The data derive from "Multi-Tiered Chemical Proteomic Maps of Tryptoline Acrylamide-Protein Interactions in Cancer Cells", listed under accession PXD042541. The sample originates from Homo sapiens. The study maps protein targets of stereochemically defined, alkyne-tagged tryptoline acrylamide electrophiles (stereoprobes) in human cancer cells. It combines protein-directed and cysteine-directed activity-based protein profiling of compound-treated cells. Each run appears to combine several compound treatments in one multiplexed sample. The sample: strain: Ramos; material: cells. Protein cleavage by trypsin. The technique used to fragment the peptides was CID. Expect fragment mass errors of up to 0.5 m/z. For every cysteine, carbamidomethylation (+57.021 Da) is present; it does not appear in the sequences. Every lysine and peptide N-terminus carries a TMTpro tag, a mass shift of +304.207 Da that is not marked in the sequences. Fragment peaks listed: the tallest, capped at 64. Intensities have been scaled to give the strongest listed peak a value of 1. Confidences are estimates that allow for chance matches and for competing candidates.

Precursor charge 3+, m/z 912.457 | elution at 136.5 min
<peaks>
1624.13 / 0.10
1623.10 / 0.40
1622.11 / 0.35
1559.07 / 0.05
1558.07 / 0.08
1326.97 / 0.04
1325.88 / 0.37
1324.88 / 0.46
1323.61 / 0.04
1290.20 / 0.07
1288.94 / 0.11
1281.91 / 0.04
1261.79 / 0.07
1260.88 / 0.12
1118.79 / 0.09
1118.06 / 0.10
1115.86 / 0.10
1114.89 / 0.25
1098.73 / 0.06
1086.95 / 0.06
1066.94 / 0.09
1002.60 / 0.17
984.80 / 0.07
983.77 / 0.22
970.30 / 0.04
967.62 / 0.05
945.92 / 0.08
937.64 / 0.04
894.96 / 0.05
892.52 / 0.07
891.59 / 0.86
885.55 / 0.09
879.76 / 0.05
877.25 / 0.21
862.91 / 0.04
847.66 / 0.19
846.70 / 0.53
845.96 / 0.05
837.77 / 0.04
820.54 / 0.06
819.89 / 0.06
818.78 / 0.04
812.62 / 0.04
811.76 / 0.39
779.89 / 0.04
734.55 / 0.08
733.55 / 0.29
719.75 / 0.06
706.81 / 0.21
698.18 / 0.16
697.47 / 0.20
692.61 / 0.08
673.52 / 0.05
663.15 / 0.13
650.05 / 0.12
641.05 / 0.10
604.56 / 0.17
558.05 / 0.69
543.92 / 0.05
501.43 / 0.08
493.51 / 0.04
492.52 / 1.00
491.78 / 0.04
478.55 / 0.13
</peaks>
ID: LADELHMPSLPEMM(ox)FGDNVLR
Chance of being right: 0.60
Other contenders: LADELHMPSLPEM(ox)MFGDNVLR - 0.35
These differ only in where the modification sits.
Annotated peaks, assuming the first: 492.52 b6²⁺, 501.43 y4, 558.05 b7²⁺, 604.56 b3, 650.05 b9²⁺, 663.15 y11²⁺, 673.52 y6, 697.47 b10-H2O²⁺, 706.81 b10²⁺, 719.75 y12²⁺, 733.55 b4, 734.55 b4 isotope, 811.76 y14²⁺, 818.78 a5, 819.89 b12²⁺, 820.54 y7, 846.70 b5, 847.66 b5 isotope, 877.25 y15²⁺, 945.92 y16²⁺, 967.62 y8, 983.77 b6, 984.80 b6 isotope, 1066.94 y18²⁺, 1098.73 y9, 1114.89 b7, 1115.86 b7 isotope, 1118.06 b17²⁺, 1324.88 y11, 1325.88 y11 isotope, 1622.11 y14, 1623.10 y14 isotope